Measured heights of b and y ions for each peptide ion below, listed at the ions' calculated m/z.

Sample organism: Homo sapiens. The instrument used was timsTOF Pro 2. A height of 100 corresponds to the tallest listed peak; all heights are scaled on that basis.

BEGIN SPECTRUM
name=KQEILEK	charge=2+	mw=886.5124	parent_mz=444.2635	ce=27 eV
257.161 25 = b2
276.155 49 = y2
386.203 66 = b3
389.239 100 = y3
499.287 53 = b4
502.324 40 = y4
612.372 61 = b5
631.366 88 = y5
741.414 42 = b6
759.425 73 = y6
END SPECTRUM

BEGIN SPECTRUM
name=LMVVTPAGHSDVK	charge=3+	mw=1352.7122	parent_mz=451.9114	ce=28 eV
245.132 10 = b2
246.181 41 = y2
344.200 19 = b3
357.182 28 = y7²⁺
405.709 87 = y8²⁺
448.240 54 = y4
456.233 38 = y9²⁺
544.316 44 = b5
585.299 65 = y5
642.321 58 = y6
713.358 39 = y7
810.410 100 = y8
911.458 21 = y9
993.519 24 = b10
1010.527 19 = y10
1109.595 40 = y11
END SPECTRUM

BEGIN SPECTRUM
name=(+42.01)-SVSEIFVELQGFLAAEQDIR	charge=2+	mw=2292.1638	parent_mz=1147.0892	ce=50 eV
288.203 14 = y2
445.193 37 = b4
531.289 28 = y4
558.277 32 = b5
660.331 17 = y5
705.345 65 = b6
731.368 14 = y6
802.405 38 = y7
804.414 100 = b7
915.489 52 = y8
933.456 37 = b8
1046.540 35 = b9
1062.558 35 = y9
1119.579 31 = y10
END SPECTRUM

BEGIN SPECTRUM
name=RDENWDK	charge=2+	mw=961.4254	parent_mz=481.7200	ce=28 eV
262.140 18 = y2
272.135 6 = b2
401.178 25 = b3
448.219 10 = y3
515.221 100 = b4
562.262 3 = y4
691.305 3 = y5
701.300 39 = b5
806.332 5 = y6
816.327 85 = b6
END SPECTRUM

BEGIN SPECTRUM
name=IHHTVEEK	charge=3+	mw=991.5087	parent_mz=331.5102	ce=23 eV
251.150 58 = b2
276.155 43 = y2
371.690 54 = y6²⁺
388.209 59 = b3
405.198 64 = y3
440.220 91 = y7²⁺
489.257 75 = b4
504.266 35 = y4
605.314 100 = y5
742.373 70 = y6
END SPECTRUM

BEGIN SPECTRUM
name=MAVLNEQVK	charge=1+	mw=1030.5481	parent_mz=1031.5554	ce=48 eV
203.085 82 = b2
246.181 100 = y2
374.240 38 = y3
415.237 75 = b4
503.282 77 = y4
529.280 43 = b5
617.325 58 = y5
658.323 18 = b6
730.409 68 = y6
786.381 18 = b7
829.478 17 = y7
885.450 17 = b8
END SPECTRUM

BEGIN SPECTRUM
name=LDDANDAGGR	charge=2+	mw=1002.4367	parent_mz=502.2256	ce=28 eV
229.118 7 = b2
232.140 23 = y2
289.162 13 = y3
344.145 100 = b3
360.199 38 = y4
415.182 12 = b4
475.226 61 = y5
529.225 27 = b5
589.269 65 = y6
660.306 62 = y7
775.333 57 = y8
890.360 43 = y9
END SPECTRUM

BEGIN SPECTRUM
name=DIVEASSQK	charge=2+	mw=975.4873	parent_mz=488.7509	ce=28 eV
229.118 21 = b2
275.171 20 = y2
362.203 45 = y3
449.235 46 = y4
457.229 32 = b4
520.273 85 = y5
649.315 100 = y6
748.384 95 = y7
END SPECTRUM

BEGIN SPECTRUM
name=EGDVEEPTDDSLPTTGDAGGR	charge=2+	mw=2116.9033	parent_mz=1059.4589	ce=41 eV
232.140 74 = y2
289.162 26 = y3
302.098 54 = b3
360.199 54 = y4
401.167 33 = b4
475.226 100 = y5
530.209 23 = b5
532.247 39 = y6
633.295 11 = y7
659.252 79 = b6
756.305 30 = b7
831.396 77 = y9
944.480 24 = y10
972.379 13 = b9
1031.512 24 = y11
1146.539 41 = y12
1174.438 13 = b11
1287.522 11 = b12
1459.666 13 = y15
END SPECTRUM